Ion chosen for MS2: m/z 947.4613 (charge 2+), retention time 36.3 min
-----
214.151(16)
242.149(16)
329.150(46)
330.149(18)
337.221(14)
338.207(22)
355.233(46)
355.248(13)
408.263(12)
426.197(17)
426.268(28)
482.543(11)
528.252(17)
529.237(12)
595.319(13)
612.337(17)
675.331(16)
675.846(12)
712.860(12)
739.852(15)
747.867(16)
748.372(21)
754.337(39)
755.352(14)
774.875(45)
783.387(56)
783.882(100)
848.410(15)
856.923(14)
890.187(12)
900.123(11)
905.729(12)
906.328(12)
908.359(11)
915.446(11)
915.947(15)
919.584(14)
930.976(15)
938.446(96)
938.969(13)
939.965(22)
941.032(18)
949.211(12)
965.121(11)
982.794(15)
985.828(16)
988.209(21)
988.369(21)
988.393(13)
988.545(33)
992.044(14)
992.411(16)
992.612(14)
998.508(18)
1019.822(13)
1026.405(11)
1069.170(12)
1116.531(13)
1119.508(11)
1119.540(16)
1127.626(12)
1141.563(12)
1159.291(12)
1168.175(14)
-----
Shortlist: {"QILAGEYDHLPEQAFY": "99%"}
Molecular formula: C88H124N20O27 | Precursor mass error: +7.2 ppm | Explained intensity: 54% | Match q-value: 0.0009 | Protein: ATP synthase F(1) complex catalytic subunit beta, mitochondrial (Atp5f1b, P56480) | Position in protein: 493-508 | Measured neutral mass: 1892.908 Da | Order taken from the database: Q1-I2, G5-E6, D8-L10, P11-E12
Interpreted peaks: a2 (214.151), b2 (242.149), y2 (329.150), b3-H2O (337.221), b3-NH3 (338.207), b3 (355.233), b4-H2O (408.263), int(PEQA) (426.197), b4 (426.268), y4 (528.252), b6-NH3 (595.319), b6 (612.337), b12-NH3^2 (675.331), b13^2 (747.867), b13^2 13C (748.372), y6 (754.337), b14-NH3^2 (774.875), b14^2 (783.387), b14^2 13C (783.882), b15-NH3^2 (848.410), b15^2 (856.923), parent-H2O^2 (938.446), y9 (1119.508)

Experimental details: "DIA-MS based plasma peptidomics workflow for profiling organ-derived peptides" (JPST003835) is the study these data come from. The sample comes from Mus musculus. Protease: none. Source instrument: timsTOF HT.